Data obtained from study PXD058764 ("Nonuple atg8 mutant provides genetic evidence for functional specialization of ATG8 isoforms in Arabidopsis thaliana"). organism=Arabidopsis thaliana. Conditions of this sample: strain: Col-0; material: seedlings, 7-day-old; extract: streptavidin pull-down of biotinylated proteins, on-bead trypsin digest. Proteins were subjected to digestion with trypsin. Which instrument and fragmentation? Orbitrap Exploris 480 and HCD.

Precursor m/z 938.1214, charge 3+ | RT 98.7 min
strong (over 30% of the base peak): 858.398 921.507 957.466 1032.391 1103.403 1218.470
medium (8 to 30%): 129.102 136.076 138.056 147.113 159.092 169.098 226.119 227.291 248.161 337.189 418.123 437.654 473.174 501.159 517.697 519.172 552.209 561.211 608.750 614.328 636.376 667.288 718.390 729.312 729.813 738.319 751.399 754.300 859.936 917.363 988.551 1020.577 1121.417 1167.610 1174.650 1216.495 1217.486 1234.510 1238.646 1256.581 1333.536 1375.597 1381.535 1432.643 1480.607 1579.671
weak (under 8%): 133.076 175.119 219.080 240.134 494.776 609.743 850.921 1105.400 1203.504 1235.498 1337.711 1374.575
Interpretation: RQETVEDVPC(mmts)GNTVAM(ox)VGLDQFITK
P(correct): 90%
Precursor mass error: +6.5 ppm; Share of listed intensity explained: 42%; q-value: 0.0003; Protein: Elongation factor 2 (LOS1, Q9ASR1); Location: 439-463; Stretches of unproven order: R1-V5, E6-D7, P9-N12, G18-L19, Q21-I23
Fragment annotation: 957.466 = b8, 858.398 = b7, 921.507 = y8, 1238.646 = y11, 1174.650 = y11-64, 729.813 = b13-18^2 isotope, 1020.577 = y9, 248.161 = y2, 738.319 = b13^2, 418.123 = int PC(mmts)GN, 147.113 = y1, 129.102 = y1-18, 729.312 = b13-18^2, 751.399 = y6, 1167.610 = y10, 614.328 = b5, 519.172 = int PC(mmts)GNT, 636.376 = y5, 1374.575 = b12, 1337.711 = y12